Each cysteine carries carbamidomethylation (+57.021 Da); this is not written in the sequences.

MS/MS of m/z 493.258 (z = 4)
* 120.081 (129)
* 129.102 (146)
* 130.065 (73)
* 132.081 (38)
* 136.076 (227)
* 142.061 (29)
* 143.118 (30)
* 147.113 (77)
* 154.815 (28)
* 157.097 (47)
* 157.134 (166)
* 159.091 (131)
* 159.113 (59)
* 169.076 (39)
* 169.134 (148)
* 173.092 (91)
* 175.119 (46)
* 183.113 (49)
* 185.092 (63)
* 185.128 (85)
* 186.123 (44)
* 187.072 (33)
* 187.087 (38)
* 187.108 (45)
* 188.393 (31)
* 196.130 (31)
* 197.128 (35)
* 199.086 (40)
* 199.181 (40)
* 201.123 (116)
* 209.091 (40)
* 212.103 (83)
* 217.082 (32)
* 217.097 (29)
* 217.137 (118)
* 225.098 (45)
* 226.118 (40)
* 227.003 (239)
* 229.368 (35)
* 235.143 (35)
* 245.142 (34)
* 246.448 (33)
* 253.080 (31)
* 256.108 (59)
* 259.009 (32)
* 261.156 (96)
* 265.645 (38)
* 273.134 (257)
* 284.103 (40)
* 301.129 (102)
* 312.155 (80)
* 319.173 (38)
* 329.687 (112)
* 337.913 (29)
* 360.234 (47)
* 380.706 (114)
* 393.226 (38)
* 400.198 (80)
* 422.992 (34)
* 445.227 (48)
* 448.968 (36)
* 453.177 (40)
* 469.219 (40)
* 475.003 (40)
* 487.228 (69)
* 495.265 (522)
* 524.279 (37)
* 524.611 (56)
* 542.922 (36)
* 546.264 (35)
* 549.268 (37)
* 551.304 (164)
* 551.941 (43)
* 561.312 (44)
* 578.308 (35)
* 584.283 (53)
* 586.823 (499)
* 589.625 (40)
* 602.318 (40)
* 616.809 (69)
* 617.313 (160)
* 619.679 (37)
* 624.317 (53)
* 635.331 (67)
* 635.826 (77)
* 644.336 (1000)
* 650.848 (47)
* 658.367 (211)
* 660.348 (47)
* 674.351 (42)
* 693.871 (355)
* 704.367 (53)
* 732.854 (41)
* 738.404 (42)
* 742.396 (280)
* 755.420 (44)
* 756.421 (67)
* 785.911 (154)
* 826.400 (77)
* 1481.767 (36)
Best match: NWVSPVDAIVERDEKGR
Probability: 99%
Molecular formula: C85H136N26O28 | Calculated monoisotopic mass: 1969.0017 Da | Explained intensity: 57% | Protein: Leucine--tRNA ligase (leuS, Q8XBN8) | Order not fixed by the main ion series: N1-W2, I9-V10, R12-D13, K15-G16
Ions assigned: 175.119 y1 | 360.234 y3 | 245.142 y4^2+ | 380.706 y6^2+ | 445.227 y7^2+ | 551.304 y9^2+ | 586.823 y10^2+ | 644.336 y11^2+ | 693.871 y12^2+ | 742.396 y13^2+ | 495.265 y13^3+ | 785.911 y14^2+ | 524.279 y14^3+ | 301.129 b2 | 400.198 b3 | 487.228 b4 | 584.283 b5 | 578.308 y10-17^2+ | 635.331 y11-18^2+ | 635.826 y11-17^2+ | 284.103 b2-17 | 469.219 b4-18 | 732.854 b13-17^2+ | 273.134 a2 | 157.097 internal-SP-28 | 157.134 internal-AI-28 | 159.113 internal-VS-28 | 169.134 internal-PV-28 | 185.092 internal-SP | 185.128 internal-AI | 186.123 internal-KG | 187.072 internal-DA | 187.108 internal-VS | 197.128 internal-PV | 312.155 internal-PVD | 159.091 imm. W | 524.611 y14^3+ isotope

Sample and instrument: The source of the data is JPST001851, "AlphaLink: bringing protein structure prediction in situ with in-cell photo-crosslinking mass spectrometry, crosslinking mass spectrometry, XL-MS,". The sample was taken from Escherichia coli. Photo-leucine labelled E. coli UV-crosslinked in cells; membrane enrichment, SDS-PAGE in-gel trypsin digestion, SCX then SEC fractionation; C18 nanoLC on Orbitrap Fusion Lumos, DDA, decision-tree HCD, Orbitrap MS2. The sample: run type: fraction series; strain: K12; material: cells; treatment: photo-leucine labelling and in-cell UV crosslinking; dose: 0.75 mM photo-leucine; time: 22 h growth; medium: M9 minimal medium with 0.2% glucose; extract: membrane fraction, crosslinked peptides enriched by SCX and SEC; fraction: SCX20_SEC10. Digestion of the proteins employed trypsin. Recorded on Orbitrap Fusion Lumos.